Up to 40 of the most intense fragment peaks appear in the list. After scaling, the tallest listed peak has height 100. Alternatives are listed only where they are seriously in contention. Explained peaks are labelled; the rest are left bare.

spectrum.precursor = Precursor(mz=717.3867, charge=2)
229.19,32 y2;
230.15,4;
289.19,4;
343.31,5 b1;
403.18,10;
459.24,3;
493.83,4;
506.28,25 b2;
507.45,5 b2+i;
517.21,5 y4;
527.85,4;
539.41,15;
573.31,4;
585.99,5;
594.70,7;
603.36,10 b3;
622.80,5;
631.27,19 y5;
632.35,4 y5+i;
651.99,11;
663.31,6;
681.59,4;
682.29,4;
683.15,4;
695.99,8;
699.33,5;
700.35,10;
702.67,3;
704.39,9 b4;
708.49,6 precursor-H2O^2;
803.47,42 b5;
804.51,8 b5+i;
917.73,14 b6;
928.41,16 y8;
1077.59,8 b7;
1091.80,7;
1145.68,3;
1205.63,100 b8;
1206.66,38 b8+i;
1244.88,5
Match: (tmt)-IYPTVNC(cam)QPL - 99%
Mods: a TMT 6/10/11-plex tag on the N-terminus and carbamidomethylation on C7
Elemental formula: C62[13C]4H105N14[15N]O18S
Intensity explained: 72%
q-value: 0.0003
Organism: Homo sapiens
Peptide ends: one end was not made by the enzyme
Order not shown by the fragments: P9-L10

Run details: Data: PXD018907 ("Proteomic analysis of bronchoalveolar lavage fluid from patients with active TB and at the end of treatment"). Organism(s): Homo sapiens. Sample conditions: material: bronchoalveolar lavage fluid supernatant; mixed groups: active TB pretreatment and end of treatment in one TMT set; extract: albumin and IgG depleted, C18 StageTip fractionated peptides; fraction: fraction 5. The peptides result from digestion with trypsin. Instrument: Orbitrap Fusion Lumos; fragmentation: CID. Fragments were measured at unit resolution, so match them within 0.5 m/z.